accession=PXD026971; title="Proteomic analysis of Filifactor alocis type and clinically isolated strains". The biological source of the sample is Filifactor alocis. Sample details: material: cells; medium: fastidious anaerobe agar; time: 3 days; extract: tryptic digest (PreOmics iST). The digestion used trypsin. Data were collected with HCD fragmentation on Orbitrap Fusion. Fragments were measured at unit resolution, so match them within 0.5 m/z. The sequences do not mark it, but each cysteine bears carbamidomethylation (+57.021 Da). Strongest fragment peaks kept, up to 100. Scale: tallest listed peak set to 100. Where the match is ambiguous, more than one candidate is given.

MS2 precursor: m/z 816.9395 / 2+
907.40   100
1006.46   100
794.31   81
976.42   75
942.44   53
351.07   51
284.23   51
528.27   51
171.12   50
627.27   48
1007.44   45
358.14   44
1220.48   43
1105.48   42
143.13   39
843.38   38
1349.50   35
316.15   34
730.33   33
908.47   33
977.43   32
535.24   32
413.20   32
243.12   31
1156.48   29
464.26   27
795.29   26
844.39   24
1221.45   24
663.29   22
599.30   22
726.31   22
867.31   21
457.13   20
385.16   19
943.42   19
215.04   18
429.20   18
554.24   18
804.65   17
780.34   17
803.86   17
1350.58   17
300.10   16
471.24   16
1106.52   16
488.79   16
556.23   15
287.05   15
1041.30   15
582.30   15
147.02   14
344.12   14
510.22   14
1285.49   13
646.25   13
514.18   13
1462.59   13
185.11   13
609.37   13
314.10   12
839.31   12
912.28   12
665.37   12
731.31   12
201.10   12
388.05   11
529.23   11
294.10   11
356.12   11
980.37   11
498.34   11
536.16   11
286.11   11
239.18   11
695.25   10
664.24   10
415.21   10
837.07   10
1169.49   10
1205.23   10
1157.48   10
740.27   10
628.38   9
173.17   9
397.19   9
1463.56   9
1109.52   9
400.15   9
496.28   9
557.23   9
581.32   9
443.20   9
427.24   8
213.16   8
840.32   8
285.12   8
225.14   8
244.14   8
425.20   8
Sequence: AVLEDVVLMQALGM(ox)K
Posterior probability: 0.99
Could also be: none
Theoretical neutral mass: 1631.8627 Da | Precursor mass error: +1.1 ppm | Protein: Acetylglutamate kinase (argB, D6GTX9) | Residues: 43-57 | Species: Filifactor alocis | Measured neutral mass: 1631.864 Da | Order not shown by the fragments: A1-V2
Assignments:
147.02: y1 +K
294.10: y2 +M(ox)
351.07: y3 +G
464.26: y4 +L
535.24: y5 +A
663.29: y6 +Q
794.31: y7 +M
907.40: y8 +L
1006.46: y9 +V
1105.48: y10 +V
1220.48: y11 +D
1349.50: y12 +E
1462.59: y13 +L
171.12: b2 +AV
284.23: b3 +L
413.20: b4 +E
528.27: b5 +D
627.27: b6 +V
726.31: b7 +V
1169.49: b11
646.25: y6-NH3
510.22: b5-H2O
143.13: a2
385.16: a4
599.30: a6
529.23: b5 isotope
536.16: y5 isotope
628.38: b6 isotope
664.24: y6 isotope
795.29: y7 isotope
908.47: y8 isotope
1007.44: y9 isotope
1106.52: y10 isotope
1221.45: y11 isotope
1350.58: y12 isotope
1463.56: y13 isotope